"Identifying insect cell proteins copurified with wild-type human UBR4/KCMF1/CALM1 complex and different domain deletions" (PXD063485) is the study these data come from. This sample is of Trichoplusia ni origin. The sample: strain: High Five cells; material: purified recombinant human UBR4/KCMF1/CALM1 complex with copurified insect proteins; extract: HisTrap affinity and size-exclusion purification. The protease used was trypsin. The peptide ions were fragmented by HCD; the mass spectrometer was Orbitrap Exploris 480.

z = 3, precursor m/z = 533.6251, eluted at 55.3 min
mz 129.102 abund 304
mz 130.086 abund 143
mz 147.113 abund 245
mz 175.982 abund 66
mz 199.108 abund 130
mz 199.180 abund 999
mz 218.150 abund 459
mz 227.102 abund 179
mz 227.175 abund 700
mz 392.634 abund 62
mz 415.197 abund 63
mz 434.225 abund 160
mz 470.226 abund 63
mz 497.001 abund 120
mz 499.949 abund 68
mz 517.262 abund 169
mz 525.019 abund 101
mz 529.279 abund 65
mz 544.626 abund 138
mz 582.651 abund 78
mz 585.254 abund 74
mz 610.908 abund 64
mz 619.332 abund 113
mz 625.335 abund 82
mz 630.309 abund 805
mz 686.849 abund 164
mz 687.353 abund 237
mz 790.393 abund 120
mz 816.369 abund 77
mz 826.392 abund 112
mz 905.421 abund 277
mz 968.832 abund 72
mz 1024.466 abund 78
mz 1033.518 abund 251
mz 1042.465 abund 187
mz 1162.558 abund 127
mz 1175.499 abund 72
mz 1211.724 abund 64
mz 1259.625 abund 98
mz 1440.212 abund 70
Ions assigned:
199.180: a2
630.309: y11++
227.175: b2
218.150: y2
129.102: y1-H2O
905.421: y8
1033.518: y9
147.113: y1
687.353: y12++ isotope
227.102: internal PE
517.262: y9++
686.849: y12++
434.225: y4
130.086: y1-NH3
199.108: internal PE-CO
1162.558: y10
790.393: y7
625.335: b11-NH3++
585.254: internal PEKDD
470.226: internal PEKD
Ranked matches:
1. IILPEKDDQITDAK [very strong]
Molecular formula: C70H119N17O25
Monoisotopic mass: 1597.8563 Da
Error: -1.8 ppm
Matched intensity: 76%
Bond coverage: 9 of 13
Protein's organism: Trichoplusia ni
Observed mass: 1597.853 Da